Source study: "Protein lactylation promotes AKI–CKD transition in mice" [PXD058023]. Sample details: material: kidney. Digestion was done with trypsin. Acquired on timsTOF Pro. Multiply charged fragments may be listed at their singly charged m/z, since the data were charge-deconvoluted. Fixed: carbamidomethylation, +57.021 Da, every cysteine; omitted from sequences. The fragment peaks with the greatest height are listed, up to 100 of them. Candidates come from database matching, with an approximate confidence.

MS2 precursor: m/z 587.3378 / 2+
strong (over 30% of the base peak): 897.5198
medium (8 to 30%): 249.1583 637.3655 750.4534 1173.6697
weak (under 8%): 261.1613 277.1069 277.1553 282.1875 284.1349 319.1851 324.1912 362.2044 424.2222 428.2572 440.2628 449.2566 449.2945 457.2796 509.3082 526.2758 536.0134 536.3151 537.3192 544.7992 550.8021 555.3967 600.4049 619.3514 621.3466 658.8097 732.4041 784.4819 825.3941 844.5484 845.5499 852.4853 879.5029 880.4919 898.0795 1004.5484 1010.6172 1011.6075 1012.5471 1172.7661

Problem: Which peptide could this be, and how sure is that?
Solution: {"YIFLTK[+86.0368]FR": "90%"}

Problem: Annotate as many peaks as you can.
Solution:
mz,ion
536.32,y3 +K[+86.0368]FR
637.37,y4 +T
319.19,y4++
750.45,y5 +L
897.52,y6 +F
449.26,y6++
1010.62,y7 +I
277.16,b2 +YI
424.22,b3 +F
852.49,b6 +LTK[+86.0368]
619.35,y4-H2O
879.50,y6-H2O
880.49,y6-NH3
440.26,y6-H2O++
249.16,a2
1173.67,prec
261.16,internal-IF
362.20,internal-K[+86.0368]F

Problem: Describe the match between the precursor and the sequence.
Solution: The theoretical value, m/z 587.3370, yields a relative error of +1.4 ppm.

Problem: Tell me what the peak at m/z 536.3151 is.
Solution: The ion y3 accounts for m/z 536.3151: the last 3 residues (KFR), charge 1+.

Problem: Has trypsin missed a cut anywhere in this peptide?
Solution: Count: 0.

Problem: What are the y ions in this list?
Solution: y3, y4, y5, y6 and y7.